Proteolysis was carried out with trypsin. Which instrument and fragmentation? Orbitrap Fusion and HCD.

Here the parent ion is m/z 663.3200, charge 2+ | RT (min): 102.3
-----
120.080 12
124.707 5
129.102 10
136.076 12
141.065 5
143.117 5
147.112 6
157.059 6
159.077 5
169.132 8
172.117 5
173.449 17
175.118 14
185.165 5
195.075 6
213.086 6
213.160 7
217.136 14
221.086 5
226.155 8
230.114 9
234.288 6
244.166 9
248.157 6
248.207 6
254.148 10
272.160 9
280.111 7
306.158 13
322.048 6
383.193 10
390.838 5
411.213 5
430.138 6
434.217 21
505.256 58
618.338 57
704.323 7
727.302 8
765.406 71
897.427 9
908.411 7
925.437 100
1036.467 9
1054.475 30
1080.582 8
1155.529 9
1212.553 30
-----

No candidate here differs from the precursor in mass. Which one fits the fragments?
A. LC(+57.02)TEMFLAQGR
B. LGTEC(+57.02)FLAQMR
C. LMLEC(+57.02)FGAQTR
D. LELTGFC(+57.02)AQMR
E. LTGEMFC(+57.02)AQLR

LGTEC(+57.02)FLAQMR, listed as B. How many b and y ions match? 2 for A, 11 for B, 2 for C, 5 for D and 5 for E.

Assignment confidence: almost certain
Marked peaks: 120.080 Imm-F | 141.065 int GT-H2O | 143.117 a2 | 159.077 int GT | 175.118 y1 | 244.166 a3 | 254.148 b3-H2O | 272.160 b3 | 306.158 y2 | 383.193 b4-H2O | 434.217 y3 | 505.256 y4 | 618.338 y5 | 765.406 y6 | 908.411 y7-NH3 | 925.437 y7 | 1036.467 y8-H2O | 1054.475 y8 | 1155.529 y9 | 1212.553 y10